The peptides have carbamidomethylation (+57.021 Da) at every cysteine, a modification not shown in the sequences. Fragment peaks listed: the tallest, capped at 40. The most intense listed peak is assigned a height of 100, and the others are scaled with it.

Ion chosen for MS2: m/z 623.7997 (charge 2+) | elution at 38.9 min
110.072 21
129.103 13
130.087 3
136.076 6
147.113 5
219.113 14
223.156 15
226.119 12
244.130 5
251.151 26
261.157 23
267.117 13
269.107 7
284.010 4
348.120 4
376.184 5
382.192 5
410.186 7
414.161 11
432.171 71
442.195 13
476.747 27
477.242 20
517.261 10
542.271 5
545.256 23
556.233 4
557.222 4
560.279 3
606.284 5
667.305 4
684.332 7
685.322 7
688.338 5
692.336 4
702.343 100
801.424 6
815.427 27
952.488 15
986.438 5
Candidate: YMHLPQTDNK
Estimated confidence: confident, 99%
Formula: C54H83N15O17S | Monoisotopic mass: 1245.5812 Da | Precursor error: +2.9 ppm | Matched intensity: 85% | Cleavages seen: 7 of 9 | Taxon: Homo sapiens | Observed mass: 1245.585 Da | Residues whose order the peaks leave open: P5-T7
What each peak is: 110.07 = immonium H; 129.10 = y(1)-H2O; 130.09 = y(1)-NH3; 136.08 = immonium Y; 147.11 = y(1); 223.16 = int HL-CO; 226.12 = int PQ; 244.13 = y(2)-NH3; 251.15 = int HL; 261.16 = y(2); 267.12 = a(2); 269.11 = int MH; 376.18 = y(3); 382.19 = int MHL; 414.16 = b(3)-H2O; 432.17 = b(3); 442.20 = int PQTD; 476.75 = y(8)^2; 517.26 = a(4); 542.27 = y(9)^2; 545.26 = b(4); 684.33 = y(6)-H2O; 685.32 = y(6)-NH3; 702.34 = y(6); 815.43 = y(7); 952.49 = y(8); 986.44 = b(8)

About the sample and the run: Species sampled: Homo sapiens. The peptide ions were fragmented by HCD.